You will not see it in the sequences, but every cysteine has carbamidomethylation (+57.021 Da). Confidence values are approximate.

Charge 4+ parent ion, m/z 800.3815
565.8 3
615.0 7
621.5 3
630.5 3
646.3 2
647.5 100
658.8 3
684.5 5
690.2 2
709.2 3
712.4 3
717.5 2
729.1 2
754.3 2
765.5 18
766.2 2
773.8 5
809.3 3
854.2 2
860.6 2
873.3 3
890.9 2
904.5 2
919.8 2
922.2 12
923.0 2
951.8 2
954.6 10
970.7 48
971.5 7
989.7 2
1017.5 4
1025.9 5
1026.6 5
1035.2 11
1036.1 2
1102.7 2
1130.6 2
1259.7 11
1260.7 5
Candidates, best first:
  ADCSNIDKILEPPEGQDEGVWKYEHLR (fairly high, 90%)
Mods: only the fixed ones
Intensity explained: 62%
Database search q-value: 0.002
Observed mass: 3197.497 Da
Fragment matches:
y5 717.5
y15²⁺ 922.2
y16²⁺ 970.7
y16³⁺ 647.5
b8 904.5
b9 1017.5
b11 1259.7
y17²⁺ or b19²⁺ 1035.2
b11 iso1 1260.7

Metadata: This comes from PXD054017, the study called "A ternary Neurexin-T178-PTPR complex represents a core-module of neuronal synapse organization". The study covers Mus musculus and Rattus norvegicus. Experimental condition: material: brain membrane fraction; treatment: affinity purification with anti-GBRG2; method: Orbitrap Elite, CID top10. The peptides come from proteins digested with trypsin. These are CID spectra. Fragment tolerance: 0.5 m/z.